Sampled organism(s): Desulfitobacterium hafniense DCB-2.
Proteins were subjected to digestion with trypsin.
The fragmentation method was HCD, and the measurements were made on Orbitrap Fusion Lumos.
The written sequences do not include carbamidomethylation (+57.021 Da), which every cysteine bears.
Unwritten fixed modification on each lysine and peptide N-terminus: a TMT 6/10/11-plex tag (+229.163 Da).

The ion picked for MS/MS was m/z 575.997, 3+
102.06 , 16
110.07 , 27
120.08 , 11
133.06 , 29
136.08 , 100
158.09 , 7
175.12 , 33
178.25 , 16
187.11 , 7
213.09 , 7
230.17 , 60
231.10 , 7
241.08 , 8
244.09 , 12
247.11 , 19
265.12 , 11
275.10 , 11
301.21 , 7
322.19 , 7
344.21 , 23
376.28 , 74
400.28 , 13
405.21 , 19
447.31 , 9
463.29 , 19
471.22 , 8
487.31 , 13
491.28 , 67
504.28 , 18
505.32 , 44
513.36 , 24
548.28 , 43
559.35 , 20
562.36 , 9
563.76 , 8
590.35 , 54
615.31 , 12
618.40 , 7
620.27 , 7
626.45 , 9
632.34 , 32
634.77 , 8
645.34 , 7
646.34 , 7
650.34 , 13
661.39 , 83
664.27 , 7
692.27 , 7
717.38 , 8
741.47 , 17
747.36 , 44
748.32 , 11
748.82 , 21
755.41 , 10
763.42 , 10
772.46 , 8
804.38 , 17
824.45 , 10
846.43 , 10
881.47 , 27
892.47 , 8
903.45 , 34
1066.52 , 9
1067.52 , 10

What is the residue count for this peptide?
It contains 11 residues.

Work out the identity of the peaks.
y1 +K 376.28, y2 +E 505.32, y4 +SY 755.41, y8^3 405.21, b1 +A 301.21, b2 +V 400.28, b3 +L 513.36, b4 +L 626.45, b5 +D 741.47, y2-H2O 487.31, imm. E 102.06, imm. Y 136.08, tag ion 230.17

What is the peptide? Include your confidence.
AVLLDTESYEK
How sure: 99%